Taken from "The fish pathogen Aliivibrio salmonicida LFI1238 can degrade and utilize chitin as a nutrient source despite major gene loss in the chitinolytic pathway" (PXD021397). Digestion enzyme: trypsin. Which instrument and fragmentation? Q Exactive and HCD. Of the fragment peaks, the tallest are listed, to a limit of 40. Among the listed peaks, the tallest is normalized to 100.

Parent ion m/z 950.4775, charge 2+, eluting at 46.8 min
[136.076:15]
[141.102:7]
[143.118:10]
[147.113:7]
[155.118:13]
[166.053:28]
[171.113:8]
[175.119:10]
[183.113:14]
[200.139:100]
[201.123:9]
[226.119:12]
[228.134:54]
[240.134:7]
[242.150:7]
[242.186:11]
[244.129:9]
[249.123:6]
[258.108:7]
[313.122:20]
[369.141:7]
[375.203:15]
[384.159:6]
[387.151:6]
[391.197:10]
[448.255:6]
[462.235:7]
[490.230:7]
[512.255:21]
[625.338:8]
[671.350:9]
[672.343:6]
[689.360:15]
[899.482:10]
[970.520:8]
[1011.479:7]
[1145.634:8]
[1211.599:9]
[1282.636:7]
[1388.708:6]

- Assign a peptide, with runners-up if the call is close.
  #1 NIFDKASIEEQLKAFM[Oxidation] | high

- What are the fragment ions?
  166.053 (y(1)), 183.113 (internal-SI-H2O), 200.139 (a(2)), 201.123 (internal-SI), 228.134 (b(2)), 242.150 (internal-QL), 242.186 (internal-LK), 244.129 (internal-DK), 249.123 (y(2)-CH4SO), 258.108 (internal-EQ), 313.122 (y(2)), 369.141 (internal-EEQ-H2O), 375.203 (b(3)), 384.159 (y(3)), 387.151 (internal-EEQ), 391.197 (internal-FDK), 448.255 (y(4)-CH4SO), 462.235 (a(4)), 490.230 (b(4)), 512.255 (y(4)), 625.338 (y(5)), 671.350 (b(6)-H2O), 689.360 (b(6)), 1011.479 (y(8)), 1211.599 (y(10)), 1282.636 (y(11)), 1388.708 (b(12))